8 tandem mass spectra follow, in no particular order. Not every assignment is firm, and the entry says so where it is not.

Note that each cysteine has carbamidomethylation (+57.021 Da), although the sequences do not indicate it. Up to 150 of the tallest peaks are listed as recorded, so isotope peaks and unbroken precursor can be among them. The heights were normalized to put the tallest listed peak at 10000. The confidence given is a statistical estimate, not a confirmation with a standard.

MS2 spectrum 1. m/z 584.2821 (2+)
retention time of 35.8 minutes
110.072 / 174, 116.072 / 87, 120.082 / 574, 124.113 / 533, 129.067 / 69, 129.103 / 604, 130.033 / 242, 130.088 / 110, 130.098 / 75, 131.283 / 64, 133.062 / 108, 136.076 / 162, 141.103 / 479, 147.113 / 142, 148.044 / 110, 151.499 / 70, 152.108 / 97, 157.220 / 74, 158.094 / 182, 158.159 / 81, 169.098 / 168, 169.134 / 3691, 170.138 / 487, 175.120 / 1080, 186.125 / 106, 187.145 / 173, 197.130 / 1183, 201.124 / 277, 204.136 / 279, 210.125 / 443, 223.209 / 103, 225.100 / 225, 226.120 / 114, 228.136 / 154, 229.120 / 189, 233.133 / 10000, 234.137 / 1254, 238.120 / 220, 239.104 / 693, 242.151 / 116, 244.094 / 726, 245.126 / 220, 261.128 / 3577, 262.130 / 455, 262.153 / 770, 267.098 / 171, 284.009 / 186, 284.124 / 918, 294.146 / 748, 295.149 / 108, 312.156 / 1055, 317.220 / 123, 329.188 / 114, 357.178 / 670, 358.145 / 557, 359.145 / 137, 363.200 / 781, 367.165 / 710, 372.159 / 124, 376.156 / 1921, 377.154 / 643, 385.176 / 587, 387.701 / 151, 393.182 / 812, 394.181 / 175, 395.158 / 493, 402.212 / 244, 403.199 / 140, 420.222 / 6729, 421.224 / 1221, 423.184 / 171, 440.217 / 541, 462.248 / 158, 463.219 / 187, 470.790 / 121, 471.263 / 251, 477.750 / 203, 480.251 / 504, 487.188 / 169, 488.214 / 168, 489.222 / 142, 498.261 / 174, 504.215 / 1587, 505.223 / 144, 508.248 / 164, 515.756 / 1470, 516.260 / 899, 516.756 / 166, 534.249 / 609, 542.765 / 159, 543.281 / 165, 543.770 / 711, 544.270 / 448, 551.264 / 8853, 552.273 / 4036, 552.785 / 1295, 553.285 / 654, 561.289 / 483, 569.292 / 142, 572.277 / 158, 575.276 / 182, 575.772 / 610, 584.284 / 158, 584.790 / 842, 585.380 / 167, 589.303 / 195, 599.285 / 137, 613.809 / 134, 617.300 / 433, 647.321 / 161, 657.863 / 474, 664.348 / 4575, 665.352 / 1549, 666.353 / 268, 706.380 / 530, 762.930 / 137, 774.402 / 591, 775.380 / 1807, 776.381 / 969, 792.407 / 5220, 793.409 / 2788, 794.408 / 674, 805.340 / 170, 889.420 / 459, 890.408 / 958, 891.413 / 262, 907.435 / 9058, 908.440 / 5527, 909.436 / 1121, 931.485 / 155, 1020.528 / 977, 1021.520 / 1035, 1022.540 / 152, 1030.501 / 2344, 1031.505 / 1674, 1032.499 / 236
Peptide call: M(+15.99)LDQLMGTSR, 0.99
Peak annotations: {"233.133": "a2", "907.435": "y8", "551.264": "y5", "420.222": "y4", "908.440": "y8 iso1", "792.407": "y7", "664.348": "y6", "261.128": "b2", "793.409": "y7 iso1", "376.156": "b3", "775.380": "y7-NH3", "504.215": "b4", "665.352": "y6 iso1", "234.137": "a2 iso1", "421.224": "y4 iso1", "197.130": "b2-CH4SO", "909.436": "y8 iso2", "175.120": "y1", "312.156": "b3-CH4SO", "1020.528": "y9", "776.381": "y7-NH3 iso1", "890.408": "y8-NH3", "363.200": "y3", "262.153": "y2", "244.094": "internal DQ", "794.408": "y7 iso2", "357.178": "internal LDQ", "575.772": "precursor-NH3++", "774.402": "y7-H2O", "358.145": "b3-H2O", "440.217": "b4-CH4SO", "889.420": "y8-H2O", "262.130": "b2 iso1", "617.300": "b5", "201.124": "internal LD-CO", "666.353": "y6 iso2", "891.413": "y8-NH3 iso1", "402.212": "y4-H2O", "245.126": "y2-NH3", "589.303": "a5", "229.120": "internal LD", "158.094": "y1-NH3", "575.276": "precursor-H2O++", "487.188": "b4-NH3", "647.321": "y6-NH3", "584.284": "precursor++", "387.701": "y7-H2O++", "505.223": "b4 iso1", "403.199": "y4-NH3", "599.285": "b5-H2O", "359.145": "b3-H2O iso1", "242.151": "internal QL"}

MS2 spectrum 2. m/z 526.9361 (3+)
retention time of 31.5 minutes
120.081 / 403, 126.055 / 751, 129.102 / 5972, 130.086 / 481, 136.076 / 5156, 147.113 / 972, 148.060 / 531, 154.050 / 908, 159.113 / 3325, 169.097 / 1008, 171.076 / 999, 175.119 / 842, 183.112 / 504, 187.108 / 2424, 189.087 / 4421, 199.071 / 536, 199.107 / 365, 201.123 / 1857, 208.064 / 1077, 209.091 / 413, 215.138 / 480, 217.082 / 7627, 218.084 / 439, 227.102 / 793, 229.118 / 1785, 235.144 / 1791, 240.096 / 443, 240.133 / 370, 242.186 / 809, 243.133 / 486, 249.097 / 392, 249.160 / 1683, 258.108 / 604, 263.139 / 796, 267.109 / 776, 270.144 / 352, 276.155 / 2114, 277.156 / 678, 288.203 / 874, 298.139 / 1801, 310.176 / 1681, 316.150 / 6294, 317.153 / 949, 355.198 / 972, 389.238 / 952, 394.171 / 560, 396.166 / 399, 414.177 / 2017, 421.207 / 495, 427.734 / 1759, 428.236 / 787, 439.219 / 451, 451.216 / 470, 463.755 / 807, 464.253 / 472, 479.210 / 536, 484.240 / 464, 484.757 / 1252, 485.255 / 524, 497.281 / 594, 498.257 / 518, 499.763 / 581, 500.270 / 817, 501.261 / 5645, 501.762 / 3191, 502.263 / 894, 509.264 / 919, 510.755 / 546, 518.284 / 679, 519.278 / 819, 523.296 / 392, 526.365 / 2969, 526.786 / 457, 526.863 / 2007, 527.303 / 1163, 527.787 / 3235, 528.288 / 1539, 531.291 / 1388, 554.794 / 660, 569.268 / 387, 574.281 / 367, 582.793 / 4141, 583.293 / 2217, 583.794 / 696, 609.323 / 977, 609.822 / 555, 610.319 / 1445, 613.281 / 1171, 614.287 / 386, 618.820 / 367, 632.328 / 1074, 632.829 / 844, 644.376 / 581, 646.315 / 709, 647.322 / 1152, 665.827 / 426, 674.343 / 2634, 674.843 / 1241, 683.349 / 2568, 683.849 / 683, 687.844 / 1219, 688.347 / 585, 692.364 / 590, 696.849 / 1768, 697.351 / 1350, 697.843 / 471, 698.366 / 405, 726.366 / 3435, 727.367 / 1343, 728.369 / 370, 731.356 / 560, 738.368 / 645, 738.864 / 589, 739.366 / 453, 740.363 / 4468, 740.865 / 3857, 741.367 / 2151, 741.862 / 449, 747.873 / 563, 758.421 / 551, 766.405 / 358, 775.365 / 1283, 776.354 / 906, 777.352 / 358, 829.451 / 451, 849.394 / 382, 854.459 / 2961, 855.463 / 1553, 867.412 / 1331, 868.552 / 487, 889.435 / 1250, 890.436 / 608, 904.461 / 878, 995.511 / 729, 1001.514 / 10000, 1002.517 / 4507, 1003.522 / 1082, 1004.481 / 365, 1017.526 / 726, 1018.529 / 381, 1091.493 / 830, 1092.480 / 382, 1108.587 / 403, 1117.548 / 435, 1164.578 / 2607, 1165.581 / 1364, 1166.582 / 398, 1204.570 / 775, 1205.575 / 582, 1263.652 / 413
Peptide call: VSEVYPEKEELKE, 0.99
Peak annotations: {"1001.514": "y8", "217.082": "internal SE", "316.150": "b3", "501.261": "y8++", "136.076": "imm Y", "1002.517": "y8 iso1", "740.363": "y12++", "189.087": "internal SE-CO", "582.793": "y9++", "740.865": "y12++ iso1", "726.366": "internal PEKEEL", "159.113": "a2", "501.762": "y8++ iso1", "1164.578": "y9", "187.108": "b2", "583.293": "y9++ iso1", "741.367": "y12++ iso2", "276.155": "y2", "201.123": "internal EV-CO", "298.139": "b3-H2O", "235.144": "internal VY-CO", "229.118": "internal EV", "696.849": "y11++", "1165.581": "y9 iso1", "697.351": "y11++ iso1", "727.367": "internal PEKEEL iso1", "687.844": "y11-H2O++", "613.281": "internal PEKEE", "647.322": "y5", "1003.522": "y8 iso2", "632.328": "y10++", "169.097": "b2-H2O", "355.198": "internal PEK", "389.238": "y3", "317.153": "b3 iso1", "502.263": "y8++ iso2", "904.461": "y7", "632.829": "y10++ iso1", "500.270": "y4-H2O", "242.186": "internal LK", "263.139": "internal VY", "227.102": "internal PE", "583.794": "y9++ iso2", "518.284": "y4", "277.156": "y2 iso1", "688.347": "y11-H2O++ iso1", "731.356": "y12-H2O++", "479.210": "internal SEVY", "199.071": "internal SE-H2O", "148.060": "y1", "243.133": "internal EL", "215.138": "internal EL-CO", "484.240": "internal PEKE", "741.862": "y12++ iso3", "218.084": "internal SE iso1", "209.091": "internal PE-H2O", "1263.652": "y10", "1166.582": "y9 iso2", "614.287": "internal PEKEE iso1", "728.369": "internal PEKEEL iso2", "574.281": "y9-NH3++", "199.107": "internal PE-CO"}

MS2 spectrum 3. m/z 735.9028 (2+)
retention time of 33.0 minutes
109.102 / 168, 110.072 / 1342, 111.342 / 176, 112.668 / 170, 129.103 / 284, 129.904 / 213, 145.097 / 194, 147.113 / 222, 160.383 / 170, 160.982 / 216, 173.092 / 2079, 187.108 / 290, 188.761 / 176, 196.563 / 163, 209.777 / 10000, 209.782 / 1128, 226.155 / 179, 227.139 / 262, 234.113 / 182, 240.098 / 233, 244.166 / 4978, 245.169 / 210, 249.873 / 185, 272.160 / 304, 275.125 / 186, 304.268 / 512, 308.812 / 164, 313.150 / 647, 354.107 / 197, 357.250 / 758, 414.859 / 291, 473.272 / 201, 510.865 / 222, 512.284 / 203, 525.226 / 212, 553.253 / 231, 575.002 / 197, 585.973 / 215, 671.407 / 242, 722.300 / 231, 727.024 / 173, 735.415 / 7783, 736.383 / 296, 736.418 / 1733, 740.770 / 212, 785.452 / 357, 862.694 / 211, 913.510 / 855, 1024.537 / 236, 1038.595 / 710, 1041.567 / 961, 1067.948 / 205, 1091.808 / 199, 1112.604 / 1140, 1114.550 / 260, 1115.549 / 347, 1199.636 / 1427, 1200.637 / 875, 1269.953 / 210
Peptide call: TAVSAQQNSNLIPK, 0.99
Peak annotations: {"244.166": "y2", "173.092": "b2", "1199.636": "y11", "1112.604": "y10", "1041.567": "y9", "1200.637": "y11 iso1", "913.510": "y8", "357.250": "y3", "785.452": "y7", "1115.549": "b11 iso1", "272.160": "b3", "187.108": "internal VS", "129.103": "y1-H2O", "227.139": "y2-NH3", "1114.550": "b11", "671.407": "y6", "1024.537": "y9-NH3", "147.113": "y1", "245.169": "y2 iso1", "512.284": "y9-H2O++", "145.097": "a2", "226.155": "y2-H2O"}

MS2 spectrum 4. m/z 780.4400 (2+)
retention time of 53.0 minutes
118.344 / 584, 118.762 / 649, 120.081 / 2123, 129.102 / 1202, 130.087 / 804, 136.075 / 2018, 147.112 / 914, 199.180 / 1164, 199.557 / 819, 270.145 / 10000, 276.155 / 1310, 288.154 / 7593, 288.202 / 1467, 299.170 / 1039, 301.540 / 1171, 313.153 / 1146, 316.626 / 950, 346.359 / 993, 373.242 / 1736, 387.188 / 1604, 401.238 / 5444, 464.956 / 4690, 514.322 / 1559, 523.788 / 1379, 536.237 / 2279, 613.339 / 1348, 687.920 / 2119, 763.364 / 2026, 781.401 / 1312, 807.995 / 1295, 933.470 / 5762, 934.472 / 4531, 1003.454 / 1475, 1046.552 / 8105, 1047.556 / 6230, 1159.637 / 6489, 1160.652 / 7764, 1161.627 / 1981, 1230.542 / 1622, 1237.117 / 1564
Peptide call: (+43.01)-IMIIICCVILGIV, 0.60; LLTWRAAMLKDNK, 0.10
The fragments do not clearly separate these candidates.
Peak annotations, assuming the first: {"1159.637": "y10", "129.102": "a1"}

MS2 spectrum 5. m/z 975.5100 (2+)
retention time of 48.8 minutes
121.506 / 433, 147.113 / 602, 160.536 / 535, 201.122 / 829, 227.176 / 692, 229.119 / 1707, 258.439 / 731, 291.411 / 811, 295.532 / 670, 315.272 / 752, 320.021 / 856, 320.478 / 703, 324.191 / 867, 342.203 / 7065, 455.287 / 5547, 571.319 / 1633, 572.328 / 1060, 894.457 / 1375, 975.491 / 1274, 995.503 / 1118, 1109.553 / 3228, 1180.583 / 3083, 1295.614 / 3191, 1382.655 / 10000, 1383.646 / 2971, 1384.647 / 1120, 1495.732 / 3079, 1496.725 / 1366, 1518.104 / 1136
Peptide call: EVILISDANTFGVESSLR, 0.99
Peak annotations: {"1382.655": "y13", "342.203": "b3", "455.287": "b4", "1109.553": "y10", "1295.614": "y12", "1180.583": "y11", "1495.732": "y14", "229.119": "b2", "894.457": "y8", "1496.725": "y14 iso1", "995.503": "y9", "324.191": "b3-H2O", "201.122": "a2", "227.176": "internal IL"}

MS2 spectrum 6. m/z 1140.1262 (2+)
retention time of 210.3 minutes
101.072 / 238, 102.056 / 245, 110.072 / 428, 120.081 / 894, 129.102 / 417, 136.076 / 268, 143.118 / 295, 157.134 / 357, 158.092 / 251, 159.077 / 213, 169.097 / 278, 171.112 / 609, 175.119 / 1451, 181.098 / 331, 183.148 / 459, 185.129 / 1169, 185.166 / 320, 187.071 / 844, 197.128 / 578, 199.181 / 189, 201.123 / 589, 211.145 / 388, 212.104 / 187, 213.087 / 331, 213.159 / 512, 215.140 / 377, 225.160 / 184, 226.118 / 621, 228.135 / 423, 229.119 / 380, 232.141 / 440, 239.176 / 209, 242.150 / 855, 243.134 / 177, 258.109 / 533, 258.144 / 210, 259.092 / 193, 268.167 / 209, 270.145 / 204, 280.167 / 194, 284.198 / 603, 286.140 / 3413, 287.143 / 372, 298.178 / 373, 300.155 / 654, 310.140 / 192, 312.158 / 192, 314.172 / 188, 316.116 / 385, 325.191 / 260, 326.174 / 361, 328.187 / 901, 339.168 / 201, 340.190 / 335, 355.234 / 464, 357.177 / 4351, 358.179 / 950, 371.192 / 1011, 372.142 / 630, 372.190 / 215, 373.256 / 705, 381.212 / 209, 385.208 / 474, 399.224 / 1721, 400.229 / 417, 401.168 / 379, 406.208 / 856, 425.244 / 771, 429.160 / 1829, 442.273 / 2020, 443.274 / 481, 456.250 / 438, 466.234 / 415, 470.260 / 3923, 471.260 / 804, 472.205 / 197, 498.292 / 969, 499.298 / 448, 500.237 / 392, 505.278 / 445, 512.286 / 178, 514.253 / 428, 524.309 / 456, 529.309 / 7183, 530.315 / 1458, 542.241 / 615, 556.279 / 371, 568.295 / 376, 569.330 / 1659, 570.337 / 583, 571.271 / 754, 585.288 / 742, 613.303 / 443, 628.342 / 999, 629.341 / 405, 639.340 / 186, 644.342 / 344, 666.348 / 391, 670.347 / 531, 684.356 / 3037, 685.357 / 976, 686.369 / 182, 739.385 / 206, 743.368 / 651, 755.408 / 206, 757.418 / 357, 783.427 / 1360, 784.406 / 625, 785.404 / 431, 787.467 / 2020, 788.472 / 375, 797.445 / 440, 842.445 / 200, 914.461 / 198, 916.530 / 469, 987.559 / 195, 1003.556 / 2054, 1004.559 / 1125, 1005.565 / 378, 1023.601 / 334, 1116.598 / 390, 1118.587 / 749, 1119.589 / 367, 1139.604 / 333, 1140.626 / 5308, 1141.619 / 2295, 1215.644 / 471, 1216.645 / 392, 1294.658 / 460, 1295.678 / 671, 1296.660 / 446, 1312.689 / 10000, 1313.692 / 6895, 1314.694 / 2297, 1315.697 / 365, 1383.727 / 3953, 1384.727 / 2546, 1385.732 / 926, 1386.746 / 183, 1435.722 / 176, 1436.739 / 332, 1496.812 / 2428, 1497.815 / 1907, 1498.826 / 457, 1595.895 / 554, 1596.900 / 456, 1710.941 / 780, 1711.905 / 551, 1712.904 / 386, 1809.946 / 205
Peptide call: DAVALVDVIAPPDFVLDSPIGR, 0.99
Peak annotations: {"1312.689": "y12", "529.309": "y5", "1313.692": "y12 iso1", "357.177": "b4", "1383.727": "y13", "470.260": "b5", "286.140": "b3", "684.356": "b7", "1384.727": "y13 iso1", "1496.812": "y14", "1314.694": "y12 iso2", "1003.556": "y9", "442.273": "y4", "1497.815": "y14 iso1", "399.224": "internal ALVD", "569.330": "b6", "530.315": "y5 iso1", "175.119": "y1", "783.427": "b8", "185.129": "internal AL", "1004.559": "y9 iso1", "685.357": "b7 iso1", "358.179": "b4 iso1", "1385.732": "y13 iso2", "328.187": "internal LVD", "120.081": "imm F", "242.150": "internal AVA", "187.071": "b2", "471.260": "b5 iso1", "1118.587": "y10", "171.112": "internal AV", "284.198": "internal VAL", "201.123": "internal LD-CO", "570.337": "b6 iso1", "1595.895": "y15", "213.159": "internal LV", "443.274": "y4 iso1", "1215.644": "y11", "355.234": "internal AVAL", "183.148": "internal PI-CO", "1498.826": "y14 iso2", "1596.900": "y15 iso1", "232.141": "y2", "400.229": "internal ALVD iso1", "1216.645": "y11 iso1", "666.348": "b7-H2O", "211.145": "internal PI", "229.119": "internal LD", "1005.565": "y9 iso2", "298.178": "internal SPI", "287.143": "b3 iso1", "556.279": "internal PPDFV", "1119.589": "y10 iso1", "1315.697": "y12 iso3", "757.418": "y7", "157.134": "internal AL-CO", "644.342": "y6", "213.087": "internal PD", "185.166": "internal LV-CO", "143.118": "internal AV-CO", "169.097": "internal AP", "158.092": "y1-NH3", "159.077": "a2", "258.144": "a3", "268.167": "internal PIG", "339.168": "b4-H2O", "280.167": "internal SPI-H2O", "310.140": "internal PPD", "314.172": "internal VDV", "1386.746": "y13 iso3", "512.286": "y5-NH3"}

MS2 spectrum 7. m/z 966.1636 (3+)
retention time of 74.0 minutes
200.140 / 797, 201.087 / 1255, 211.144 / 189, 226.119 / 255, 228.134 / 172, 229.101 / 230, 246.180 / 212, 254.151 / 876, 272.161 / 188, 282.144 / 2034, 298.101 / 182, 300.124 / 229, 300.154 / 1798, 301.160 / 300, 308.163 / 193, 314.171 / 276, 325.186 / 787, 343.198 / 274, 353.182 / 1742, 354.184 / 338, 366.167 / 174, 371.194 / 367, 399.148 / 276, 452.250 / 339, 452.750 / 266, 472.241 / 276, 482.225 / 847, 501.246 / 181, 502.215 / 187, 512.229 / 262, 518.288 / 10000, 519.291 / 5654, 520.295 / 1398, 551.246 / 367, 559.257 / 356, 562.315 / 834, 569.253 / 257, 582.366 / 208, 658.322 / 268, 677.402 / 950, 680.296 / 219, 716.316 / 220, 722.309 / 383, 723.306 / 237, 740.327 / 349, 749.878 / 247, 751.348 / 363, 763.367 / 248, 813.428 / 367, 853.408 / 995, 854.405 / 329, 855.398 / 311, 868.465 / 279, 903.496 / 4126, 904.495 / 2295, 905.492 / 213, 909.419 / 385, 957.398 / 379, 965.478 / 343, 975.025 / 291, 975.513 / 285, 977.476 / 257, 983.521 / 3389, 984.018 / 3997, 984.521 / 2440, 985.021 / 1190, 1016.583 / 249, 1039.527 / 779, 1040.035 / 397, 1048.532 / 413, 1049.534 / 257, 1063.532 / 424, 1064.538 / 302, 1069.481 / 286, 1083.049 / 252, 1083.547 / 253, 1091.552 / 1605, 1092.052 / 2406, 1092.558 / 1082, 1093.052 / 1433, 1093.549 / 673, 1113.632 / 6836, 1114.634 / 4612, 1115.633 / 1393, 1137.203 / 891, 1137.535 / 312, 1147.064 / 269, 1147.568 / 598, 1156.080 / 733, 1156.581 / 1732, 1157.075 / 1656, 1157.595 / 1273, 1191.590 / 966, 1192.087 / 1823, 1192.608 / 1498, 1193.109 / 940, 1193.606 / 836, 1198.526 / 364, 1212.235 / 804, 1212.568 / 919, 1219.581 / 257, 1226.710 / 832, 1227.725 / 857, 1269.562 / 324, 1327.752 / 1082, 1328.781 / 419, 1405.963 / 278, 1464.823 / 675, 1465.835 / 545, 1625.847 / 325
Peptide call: SKEGLAESEPMICHTLPLPEGFQVVK, 0.90
Peak annotations: {"1113.632": "y10", "1114.634": "y10 iso1", "903.496": "y8", "984.018": "y17++ iso1", "983.521": "y17++", "984.521": "y17++ iso2", "1092.052": "y19++ iso1", "904.495": "y8 iso1", "282.144": "internal EGL-H2O", "1192.087": "y21++ iso1", "300.154": "internal EGL", "1156.581": "y20++ iso1", "1157.075": "y20++ iso2", "1091.552": "y19++", "1093.052": "y19++ iso3", "1115.633": "y10 iso2", "985.021": "y17++ iso3", "1327.752": "y12", "1092.558": "y19++ iso2", "1191.590": "y21++", "677.402": "y6", "1226.710": "y11", "1039.527": "y18-NH3++", "1156.080": "y20++", "1464.823": "y13", "1147.568": "y20-NH3++", "1465.835": "y13 iso1", "1040.035": "y18-NH3++ iso1", "371.194": "internal EGLA", "740.327": "internal PMICHT", "452.250": "y8++", "301.160": "internal EGL iso1", "975.025": "y17-NH3++", "314.171": "internal LAE", "399.148": "internal CHT", "1147.064": "y20-H2O++", "658.322": "internal PEGFQV", "452.750": "y8++ iso1", "512.229": "internal ICHT", "1083.547": "y19-NH3++ iso1", "1083.049": "y19-NH3++", "1016.583": "y9", "905.492": "y8 iso2", "246.180": "y2", "502.215": "internal PMIC"}

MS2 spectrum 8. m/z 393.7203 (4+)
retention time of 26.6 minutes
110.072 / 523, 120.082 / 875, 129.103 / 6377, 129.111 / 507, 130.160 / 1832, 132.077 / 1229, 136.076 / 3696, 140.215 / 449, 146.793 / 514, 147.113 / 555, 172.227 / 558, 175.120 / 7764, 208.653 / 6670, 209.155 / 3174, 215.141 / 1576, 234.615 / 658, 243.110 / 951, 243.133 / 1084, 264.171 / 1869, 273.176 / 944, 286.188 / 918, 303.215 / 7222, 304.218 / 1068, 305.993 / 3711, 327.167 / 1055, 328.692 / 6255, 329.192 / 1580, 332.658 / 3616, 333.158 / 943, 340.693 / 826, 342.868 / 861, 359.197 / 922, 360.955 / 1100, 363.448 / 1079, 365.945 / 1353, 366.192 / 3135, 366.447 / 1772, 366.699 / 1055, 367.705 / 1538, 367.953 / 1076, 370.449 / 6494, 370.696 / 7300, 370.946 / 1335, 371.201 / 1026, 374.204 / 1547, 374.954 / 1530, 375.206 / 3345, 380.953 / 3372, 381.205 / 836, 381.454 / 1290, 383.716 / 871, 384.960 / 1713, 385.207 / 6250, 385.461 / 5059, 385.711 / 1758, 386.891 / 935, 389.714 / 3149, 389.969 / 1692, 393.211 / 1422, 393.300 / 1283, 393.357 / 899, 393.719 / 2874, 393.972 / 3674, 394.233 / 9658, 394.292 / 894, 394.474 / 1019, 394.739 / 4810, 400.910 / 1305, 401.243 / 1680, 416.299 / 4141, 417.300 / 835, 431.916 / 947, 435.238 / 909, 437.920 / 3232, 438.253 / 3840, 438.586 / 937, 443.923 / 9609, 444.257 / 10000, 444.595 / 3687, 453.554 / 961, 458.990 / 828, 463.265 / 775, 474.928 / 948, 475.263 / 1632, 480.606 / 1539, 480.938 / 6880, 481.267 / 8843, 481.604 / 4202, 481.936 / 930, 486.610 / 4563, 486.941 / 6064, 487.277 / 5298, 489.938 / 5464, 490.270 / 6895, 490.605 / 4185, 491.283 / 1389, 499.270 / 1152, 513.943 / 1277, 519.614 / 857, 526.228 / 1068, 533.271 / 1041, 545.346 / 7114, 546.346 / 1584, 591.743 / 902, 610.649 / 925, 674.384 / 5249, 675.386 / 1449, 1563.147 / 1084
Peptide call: (+43.01)-AQEKERLEELKR, 0.99
Peak annotations: {"444.257": "y10+++ iso1", "443.923": "y10+++", "175.120": "y1", "303.215": "y2", "545.346": "y4", "208.653": "y3++", "328.692": "y5-H2O++", "486.941": "y11+++ iso1", "487.277": "y11+++ iso2", "674.384": "y5", "486.610": "y11+++", "416.299": "y3", "444.595": "y10+++ iso2", "393.972": "precursor++++ iso1", "209.155": "y3++ iso1", "393.719": "precursor++++", "264.171": "y4-H2O++", "401.243": "y9+++ iso1", "546.346": "y4 iso1", "329.192": "y5-H2O++ iso1", "675.386": "y5 iso1", "400.910": "y9+++", "304.218": "y2 iso1", "243.110": "b2", "273.176": "y4++", "286.188": "y2-NH3", "417.300": "y3 iso1"}

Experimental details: Origin (species): Homo sapiens. Fragmentation was carried out by HCD.